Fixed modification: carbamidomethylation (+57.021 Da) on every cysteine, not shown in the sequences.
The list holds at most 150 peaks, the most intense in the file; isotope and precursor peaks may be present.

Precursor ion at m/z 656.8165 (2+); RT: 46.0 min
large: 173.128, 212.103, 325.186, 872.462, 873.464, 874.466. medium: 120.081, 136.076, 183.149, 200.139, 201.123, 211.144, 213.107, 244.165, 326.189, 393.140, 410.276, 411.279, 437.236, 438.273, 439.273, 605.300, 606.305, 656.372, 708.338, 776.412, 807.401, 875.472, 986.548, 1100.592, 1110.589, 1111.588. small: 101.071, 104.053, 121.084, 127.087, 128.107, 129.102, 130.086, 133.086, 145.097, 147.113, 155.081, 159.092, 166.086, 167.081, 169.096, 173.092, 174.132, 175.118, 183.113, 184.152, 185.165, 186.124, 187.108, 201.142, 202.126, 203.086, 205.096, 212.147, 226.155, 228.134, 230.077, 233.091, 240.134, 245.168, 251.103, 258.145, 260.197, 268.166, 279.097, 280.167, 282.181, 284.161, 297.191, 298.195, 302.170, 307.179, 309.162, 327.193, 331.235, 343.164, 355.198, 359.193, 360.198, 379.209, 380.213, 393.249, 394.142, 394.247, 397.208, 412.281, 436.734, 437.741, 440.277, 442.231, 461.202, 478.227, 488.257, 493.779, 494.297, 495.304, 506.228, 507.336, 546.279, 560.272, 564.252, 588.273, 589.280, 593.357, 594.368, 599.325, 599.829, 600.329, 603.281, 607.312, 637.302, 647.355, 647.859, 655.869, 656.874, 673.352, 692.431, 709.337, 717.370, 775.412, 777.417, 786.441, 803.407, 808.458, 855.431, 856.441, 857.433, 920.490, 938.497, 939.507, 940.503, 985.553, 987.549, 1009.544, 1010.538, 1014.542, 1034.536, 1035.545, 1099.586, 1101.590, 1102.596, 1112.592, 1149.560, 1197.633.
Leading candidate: YDNLVAMFDPK, firm, 99%
Theoretical neutral mass: 1311.6169 Da
Mass error: +1.2 ppm
Matched intensity: 15%
Observed mass: 1311.618 Da
Labelled peaks: 244.165 (y2+); 136.076 (Imm-Y); 708.338 (y6+); 393.140 (b3+); 807.401 (y7+); 120.081 (Imm-F); 605.300 (b5+); 279.097 (b2+); 129.102 (y1-H2O+); 147.113 (y1+); 709.337 (y6+ M+1); 478.227 (a4+); 226.155 (y2-H2O+); 637.302 (y5+); 506.228 (b4+); 245.168 (y2+ M+1); 488.257 (y4-H2O+); 251.103 (a2+); 1034.536 (y9+); 394.142 (b3+ M+1); 359.193 (y3+); 104.053 (Imm-M); 1149.560 (y10+); 920.490 (y8+); 130.086 (y1-NH3+); 588.273 (b5-NH3+); 121.084 (Imm-F M+1); 1035.545 (y9+ M+1)
Looks chimeric with: TVTAMDVVYALK, 2+, precursor 655.85. Ions: 201.123 (b2+); 260.197 (y2+); 302.170 (b3+); 331.235 (y3+); 494.297 (y4+); 692.431 (y6+); 938.497 (y8+); 1009.544 (y9+); 1110.589 (y10+)

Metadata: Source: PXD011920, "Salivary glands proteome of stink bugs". Conditions of this sample: material: salivary glands (mature females); extract: soluble protein, trypsin digest. The peptides come from proteins digested with trypsin. The measurements were made on Q Exactive Plus.